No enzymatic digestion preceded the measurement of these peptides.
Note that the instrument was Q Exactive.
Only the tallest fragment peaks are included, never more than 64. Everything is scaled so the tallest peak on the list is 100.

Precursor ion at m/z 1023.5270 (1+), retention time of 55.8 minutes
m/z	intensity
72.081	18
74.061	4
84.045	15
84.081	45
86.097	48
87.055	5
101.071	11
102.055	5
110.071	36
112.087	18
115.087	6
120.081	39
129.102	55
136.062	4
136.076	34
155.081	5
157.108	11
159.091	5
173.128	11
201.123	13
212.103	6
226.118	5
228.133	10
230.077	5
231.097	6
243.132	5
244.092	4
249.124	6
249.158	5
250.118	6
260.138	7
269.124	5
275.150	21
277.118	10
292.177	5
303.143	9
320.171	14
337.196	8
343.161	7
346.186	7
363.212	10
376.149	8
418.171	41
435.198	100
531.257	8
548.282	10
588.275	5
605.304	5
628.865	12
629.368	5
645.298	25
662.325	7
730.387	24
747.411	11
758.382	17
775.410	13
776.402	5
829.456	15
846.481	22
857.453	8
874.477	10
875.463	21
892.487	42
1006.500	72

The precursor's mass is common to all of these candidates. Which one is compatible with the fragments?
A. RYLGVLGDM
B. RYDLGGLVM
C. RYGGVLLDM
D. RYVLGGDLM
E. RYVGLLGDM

B.

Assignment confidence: 99%
What each peak is: 435.198 b3 | 1006.500 precursor-NH3 | 86.097 immonium L/I | 136.076 immonium Y | 645.298 b6-NH3 | 846.481 a8 | 112.087 immonium R-NH3 | 72.081 immonium V | 758.382 b7-NH3 | 320.171 b2 | 775.410 b7 | 747.411 a7 | 228.133 internal LGG | 874.477 b8 | 548.282 b4 | 857.453 b8-NH3 | 531.257 b4-NH3 | 662.325 b6 | 343.161 internal DLGG | 249.124 y2 | 588.275 b5-NH3 | 292.177 a2 | 605.304 b5